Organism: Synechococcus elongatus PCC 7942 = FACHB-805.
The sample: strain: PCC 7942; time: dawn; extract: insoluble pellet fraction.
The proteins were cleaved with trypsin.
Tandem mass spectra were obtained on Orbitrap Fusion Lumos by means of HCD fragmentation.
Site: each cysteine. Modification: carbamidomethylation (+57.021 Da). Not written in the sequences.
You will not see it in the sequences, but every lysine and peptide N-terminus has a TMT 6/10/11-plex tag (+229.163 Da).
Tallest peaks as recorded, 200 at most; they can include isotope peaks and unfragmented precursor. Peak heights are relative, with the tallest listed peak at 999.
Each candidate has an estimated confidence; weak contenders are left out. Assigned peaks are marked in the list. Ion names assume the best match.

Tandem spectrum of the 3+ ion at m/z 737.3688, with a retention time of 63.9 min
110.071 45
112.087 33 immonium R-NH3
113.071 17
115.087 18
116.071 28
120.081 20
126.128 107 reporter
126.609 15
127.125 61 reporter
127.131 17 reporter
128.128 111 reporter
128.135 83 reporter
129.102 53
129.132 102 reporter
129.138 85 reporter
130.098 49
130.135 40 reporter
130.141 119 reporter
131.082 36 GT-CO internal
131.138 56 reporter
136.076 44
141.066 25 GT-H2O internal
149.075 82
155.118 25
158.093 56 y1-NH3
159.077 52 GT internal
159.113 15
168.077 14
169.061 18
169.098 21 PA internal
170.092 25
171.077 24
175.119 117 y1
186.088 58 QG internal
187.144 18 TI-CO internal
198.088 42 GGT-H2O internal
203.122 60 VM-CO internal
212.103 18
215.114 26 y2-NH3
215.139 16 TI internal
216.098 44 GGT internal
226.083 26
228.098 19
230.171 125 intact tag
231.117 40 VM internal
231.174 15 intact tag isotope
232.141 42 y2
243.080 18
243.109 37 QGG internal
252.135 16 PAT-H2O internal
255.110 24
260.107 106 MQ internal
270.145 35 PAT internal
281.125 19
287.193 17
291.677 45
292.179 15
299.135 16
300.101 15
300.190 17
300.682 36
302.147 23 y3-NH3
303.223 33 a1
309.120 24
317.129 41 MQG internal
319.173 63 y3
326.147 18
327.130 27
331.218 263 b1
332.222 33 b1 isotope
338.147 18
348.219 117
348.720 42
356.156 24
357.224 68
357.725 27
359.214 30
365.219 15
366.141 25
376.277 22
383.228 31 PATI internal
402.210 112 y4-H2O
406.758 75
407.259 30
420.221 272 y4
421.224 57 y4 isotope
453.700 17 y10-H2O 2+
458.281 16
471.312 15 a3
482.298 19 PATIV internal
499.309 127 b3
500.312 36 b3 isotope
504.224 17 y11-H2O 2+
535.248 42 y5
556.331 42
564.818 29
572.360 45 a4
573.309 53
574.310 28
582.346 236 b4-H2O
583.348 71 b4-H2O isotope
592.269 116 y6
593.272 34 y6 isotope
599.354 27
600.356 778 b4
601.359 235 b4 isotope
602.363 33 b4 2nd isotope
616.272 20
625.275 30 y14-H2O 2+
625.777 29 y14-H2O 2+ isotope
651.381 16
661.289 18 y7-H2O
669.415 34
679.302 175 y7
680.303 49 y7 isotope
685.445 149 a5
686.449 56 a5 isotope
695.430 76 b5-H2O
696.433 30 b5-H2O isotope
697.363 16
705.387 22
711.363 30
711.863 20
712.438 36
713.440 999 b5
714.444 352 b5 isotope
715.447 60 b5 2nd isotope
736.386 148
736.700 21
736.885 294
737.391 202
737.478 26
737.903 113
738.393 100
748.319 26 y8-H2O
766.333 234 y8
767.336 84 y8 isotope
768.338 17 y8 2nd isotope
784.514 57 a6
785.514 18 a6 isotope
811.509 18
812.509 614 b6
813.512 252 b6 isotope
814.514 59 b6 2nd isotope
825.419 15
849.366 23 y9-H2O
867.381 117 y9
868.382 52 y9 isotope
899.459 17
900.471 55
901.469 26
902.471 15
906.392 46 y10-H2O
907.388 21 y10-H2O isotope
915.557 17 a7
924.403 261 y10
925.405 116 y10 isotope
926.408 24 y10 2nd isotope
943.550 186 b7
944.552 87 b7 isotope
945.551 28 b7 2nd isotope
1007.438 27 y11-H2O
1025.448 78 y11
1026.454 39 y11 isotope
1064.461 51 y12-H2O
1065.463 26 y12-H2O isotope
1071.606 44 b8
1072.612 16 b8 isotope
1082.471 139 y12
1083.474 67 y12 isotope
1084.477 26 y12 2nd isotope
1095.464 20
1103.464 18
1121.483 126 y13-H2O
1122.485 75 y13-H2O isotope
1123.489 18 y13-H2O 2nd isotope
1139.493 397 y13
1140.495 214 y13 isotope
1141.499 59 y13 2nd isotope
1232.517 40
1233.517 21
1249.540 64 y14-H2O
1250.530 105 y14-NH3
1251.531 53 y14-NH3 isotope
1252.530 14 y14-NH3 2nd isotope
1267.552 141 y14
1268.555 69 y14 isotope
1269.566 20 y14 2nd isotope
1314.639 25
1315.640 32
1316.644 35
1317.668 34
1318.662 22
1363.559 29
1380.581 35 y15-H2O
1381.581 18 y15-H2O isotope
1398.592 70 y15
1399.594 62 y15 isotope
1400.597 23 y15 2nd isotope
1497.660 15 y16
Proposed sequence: TPATIVMQGGTGTSSGDTSGR - 0.99
PTMs: only the fixed ones
Elemental formula: C86[13C]4H153N26[15N]O35S
Monoisotopic mass: 2209.0848 Da
Error: -0.1 ppm
Bonds covered: 19 of 20
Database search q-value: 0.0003